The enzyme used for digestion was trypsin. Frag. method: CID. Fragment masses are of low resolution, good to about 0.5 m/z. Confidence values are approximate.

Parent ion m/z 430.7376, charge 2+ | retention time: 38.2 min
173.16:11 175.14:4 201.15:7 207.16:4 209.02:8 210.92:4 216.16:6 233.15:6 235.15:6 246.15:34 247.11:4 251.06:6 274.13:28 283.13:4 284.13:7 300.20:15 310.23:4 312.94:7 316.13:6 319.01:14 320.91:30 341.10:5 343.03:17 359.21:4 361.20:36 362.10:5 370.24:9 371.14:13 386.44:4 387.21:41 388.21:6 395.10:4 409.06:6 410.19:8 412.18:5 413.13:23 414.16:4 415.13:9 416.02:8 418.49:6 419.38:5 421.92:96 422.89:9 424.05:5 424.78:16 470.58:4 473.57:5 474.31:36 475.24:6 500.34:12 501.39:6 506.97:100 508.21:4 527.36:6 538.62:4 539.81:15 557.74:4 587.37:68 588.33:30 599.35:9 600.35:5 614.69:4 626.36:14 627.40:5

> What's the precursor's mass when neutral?
The expression (m/z − 1.00728) × 2 evaluates to 859.461 Da.

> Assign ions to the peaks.
175.14 (y1) | 246.15 (a2) | 274.13 (b2) | 359.21 (a3) | 361.20 (y3) | 362.10 (y3 isotope) | 387.21 (b3) | 388.21 (b3 isotope) | 421.92 (precursor-H2O++) | 474.31 (y4) | 475.24 (y4 isotope) | 500.34 (b4) | 587.37 (y5) | 588.33 (y5 isotope)

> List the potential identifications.
  C(+57.02)LLLGER [98%]

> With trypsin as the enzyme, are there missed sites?
There are none.

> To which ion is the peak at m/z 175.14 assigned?
m/z 175.14 is identified as y1, representing the last residue (R), charge 1+.